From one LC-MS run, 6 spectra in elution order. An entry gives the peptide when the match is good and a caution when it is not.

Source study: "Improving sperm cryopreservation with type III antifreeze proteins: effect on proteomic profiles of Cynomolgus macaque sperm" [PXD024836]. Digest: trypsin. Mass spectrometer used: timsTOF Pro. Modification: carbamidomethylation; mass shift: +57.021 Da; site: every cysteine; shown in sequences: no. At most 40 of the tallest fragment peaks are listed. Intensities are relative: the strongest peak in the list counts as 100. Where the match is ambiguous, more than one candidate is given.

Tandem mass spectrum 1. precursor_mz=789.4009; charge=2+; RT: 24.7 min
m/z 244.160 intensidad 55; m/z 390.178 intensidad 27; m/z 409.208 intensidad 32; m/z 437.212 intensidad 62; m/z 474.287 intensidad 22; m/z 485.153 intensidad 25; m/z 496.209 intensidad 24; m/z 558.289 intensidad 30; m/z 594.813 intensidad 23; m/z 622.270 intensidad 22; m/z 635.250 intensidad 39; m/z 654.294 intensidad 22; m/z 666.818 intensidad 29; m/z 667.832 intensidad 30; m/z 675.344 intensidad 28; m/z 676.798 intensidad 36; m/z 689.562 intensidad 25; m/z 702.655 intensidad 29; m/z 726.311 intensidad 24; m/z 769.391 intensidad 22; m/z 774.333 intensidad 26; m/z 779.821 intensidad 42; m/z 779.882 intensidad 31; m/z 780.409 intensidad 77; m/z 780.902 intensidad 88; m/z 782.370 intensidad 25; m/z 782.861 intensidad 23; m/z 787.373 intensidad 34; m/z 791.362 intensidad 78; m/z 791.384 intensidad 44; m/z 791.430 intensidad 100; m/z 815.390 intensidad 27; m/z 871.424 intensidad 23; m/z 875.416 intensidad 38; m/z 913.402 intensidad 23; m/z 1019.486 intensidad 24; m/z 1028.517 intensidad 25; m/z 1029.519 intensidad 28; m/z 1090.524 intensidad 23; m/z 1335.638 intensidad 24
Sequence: unknown

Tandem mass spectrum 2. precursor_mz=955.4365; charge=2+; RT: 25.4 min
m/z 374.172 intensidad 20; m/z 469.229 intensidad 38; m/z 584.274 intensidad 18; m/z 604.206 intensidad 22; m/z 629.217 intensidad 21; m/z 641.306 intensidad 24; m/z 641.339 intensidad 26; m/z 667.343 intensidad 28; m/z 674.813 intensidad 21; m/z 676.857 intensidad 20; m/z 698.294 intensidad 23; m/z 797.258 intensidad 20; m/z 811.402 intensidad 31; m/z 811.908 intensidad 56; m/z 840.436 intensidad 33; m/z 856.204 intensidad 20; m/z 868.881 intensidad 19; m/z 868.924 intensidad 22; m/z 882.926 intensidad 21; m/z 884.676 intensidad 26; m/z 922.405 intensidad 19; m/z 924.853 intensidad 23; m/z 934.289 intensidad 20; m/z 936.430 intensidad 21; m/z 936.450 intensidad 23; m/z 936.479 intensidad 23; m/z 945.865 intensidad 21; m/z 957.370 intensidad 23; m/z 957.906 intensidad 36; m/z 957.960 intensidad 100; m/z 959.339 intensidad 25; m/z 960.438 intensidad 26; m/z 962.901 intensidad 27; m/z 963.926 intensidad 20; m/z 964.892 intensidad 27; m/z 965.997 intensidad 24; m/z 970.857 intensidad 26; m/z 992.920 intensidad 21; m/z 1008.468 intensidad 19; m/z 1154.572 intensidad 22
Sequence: [Acetyl]-MDPGDAKPGSPEAPSGNLK [0.30]
Peak identities:
m/z 374.172 intensidad 20 <unknown>; m/z 469.229 intensidad 38 <unknown>; m/z 584.274 intensidad 18 <unknown>; m/z 604.206 intensidad 22 <unknown>; m/z 629.217 intensidad 21 <b_6>; m/z 641.306 intensidad 24 <unknown>; m/z 641.339 intensidad 26 <y_13^2>; m/z 667.343 intensidad 28 <unknown>; m/z 674.813 intensidad 21 <unknown>; m/z 676.857 intensidad 20 <y_14^2>; m/z 698.294 intensidad 23 <unknown>; m/z 797.258 intensidad 20 <unknown>; m/z 811.402 intensidad 31 <y_17^2>; m/z 811.908 intensidad 56 <y_17^2 M+1>; m/z 840.436 intensidad 33 <unknown>; m/z 856.204 intensidad 20 <unknown>; m/z 868.881 intensidad 19 <unknown>; m/z 868.924 intensidad 22 <y_18^2>; m/z 882.926 intensidad 21 <unknown>; m/z 884.676 intensidad 26 <unknown>; m/z 922.405 intensidad 19 <unknown>; m/z 924.853 intensidad 23 <unknown>; m/z 934.289 intensidad 20 <unknown>; m/z 936.430 intensidad 21 <unknown>; m/z 936.450 intensidad 23 <unknown>; m/z 936.479 intensidad 23 <unknown>; m/z 945.865 intensidad 21 <unknown>; m/z 957.370 intensidad 23 <unknown>; m/z 957.906 intensidad 36 <unknown>; m/z 957.960 intensidad 100 <unknown>; m/z 959.339 intensidad 25 <unknown>; m/z 960.438 intensidad 26 <unknown>; m/z 962.901 intensidad 27 <unknown>; m/z 963.926 intensidad 20 <unknown>; m/z 964.892 intensidad 27 <unknown>; m/z 965.997 intensidad 24 <unknown>; m/z 970.857 intensidad 26 <unknown>; m/z 992.920 intensidad 21 <unknown>; m/z 1008.468 intensidad 19 <unknown>; m/z 1154.572 intensidad 22 <unknown>

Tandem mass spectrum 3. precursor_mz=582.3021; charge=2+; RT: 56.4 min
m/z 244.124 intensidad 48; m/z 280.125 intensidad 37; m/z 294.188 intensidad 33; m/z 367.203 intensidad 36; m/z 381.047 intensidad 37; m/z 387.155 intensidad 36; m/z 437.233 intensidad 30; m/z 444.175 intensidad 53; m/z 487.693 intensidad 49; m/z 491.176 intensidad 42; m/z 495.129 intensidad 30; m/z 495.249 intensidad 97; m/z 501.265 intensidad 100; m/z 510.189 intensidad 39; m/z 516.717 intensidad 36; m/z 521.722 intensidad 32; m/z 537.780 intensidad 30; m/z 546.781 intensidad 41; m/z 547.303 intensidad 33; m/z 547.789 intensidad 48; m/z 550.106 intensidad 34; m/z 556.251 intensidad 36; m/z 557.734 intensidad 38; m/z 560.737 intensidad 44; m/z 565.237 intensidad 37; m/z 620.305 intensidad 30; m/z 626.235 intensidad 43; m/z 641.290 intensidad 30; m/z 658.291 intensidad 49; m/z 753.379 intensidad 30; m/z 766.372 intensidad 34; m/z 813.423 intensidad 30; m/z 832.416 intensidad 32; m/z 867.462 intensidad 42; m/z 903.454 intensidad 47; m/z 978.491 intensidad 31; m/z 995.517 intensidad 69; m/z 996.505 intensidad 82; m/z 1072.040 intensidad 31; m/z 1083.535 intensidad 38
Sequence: no confident match

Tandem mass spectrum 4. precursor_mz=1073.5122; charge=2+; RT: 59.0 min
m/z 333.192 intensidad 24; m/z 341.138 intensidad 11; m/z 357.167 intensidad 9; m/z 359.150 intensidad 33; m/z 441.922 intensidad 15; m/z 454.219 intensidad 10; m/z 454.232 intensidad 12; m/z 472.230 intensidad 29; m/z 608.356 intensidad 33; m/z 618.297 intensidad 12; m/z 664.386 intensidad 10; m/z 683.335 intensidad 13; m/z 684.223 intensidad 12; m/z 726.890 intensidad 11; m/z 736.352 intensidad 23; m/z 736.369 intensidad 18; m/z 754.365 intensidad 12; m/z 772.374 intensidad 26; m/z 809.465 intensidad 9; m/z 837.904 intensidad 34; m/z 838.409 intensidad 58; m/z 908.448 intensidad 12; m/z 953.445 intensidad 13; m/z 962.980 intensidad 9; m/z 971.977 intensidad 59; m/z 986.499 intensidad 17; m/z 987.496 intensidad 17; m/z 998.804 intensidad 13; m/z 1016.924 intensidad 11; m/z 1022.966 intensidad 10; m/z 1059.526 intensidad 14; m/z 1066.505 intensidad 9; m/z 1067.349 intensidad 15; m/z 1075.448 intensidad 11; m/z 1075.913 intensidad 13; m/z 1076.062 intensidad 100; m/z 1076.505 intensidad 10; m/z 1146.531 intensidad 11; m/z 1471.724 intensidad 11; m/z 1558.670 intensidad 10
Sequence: no confident match

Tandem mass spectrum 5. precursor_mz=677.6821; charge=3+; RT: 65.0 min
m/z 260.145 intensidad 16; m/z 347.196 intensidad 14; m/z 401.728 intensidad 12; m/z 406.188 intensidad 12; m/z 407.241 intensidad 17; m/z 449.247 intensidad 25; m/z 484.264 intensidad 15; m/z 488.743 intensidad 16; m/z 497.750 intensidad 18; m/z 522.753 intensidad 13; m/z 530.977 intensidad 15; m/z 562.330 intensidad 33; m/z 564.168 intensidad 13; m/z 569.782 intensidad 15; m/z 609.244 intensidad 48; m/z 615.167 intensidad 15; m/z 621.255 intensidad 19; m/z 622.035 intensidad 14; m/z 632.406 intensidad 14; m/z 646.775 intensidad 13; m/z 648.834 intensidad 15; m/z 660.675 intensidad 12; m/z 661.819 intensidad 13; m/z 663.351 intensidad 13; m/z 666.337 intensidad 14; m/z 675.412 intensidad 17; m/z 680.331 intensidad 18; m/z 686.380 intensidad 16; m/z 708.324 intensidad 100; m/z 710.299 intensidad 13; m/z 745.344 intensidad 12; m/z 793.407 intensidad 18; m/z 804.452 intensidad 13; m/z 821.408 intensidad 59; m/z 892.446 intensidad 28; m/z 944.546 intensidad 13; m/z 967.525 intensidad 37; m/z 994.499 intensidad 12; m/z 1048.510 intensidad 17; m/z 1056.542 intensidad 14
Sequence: unidentified

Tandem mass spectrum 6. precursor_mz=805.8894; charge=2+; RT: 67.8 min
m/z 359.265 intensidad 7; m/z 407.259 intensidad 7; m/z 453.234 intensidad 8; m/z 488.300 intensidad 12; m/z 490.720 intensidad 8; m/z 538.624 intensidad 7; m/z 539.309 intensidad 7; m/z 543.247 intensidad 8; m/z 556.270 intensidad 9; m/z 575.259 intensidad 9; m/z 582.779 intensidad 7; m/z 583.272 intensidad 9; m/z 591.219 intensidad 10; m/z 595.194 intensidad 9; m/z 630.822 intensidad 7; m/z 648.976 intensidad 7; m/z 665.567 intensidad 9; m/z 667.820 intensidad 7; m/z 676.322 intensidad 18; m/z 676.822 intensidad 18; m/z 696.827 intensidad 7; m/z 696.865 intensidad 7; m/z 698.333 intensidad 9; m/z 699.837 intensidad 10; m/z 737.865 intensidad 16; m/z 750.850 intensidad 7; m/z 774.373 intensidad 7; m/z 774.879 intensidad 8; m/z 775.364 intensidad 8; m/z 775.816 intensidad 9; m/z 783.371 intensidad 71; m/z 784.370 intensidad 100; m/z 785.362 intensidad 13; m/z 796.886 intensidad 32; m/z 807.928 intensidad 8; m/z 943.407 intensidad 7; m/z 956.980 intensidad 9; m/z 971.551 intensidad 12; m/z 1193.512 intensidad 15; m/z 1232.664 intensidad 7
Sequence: unassigned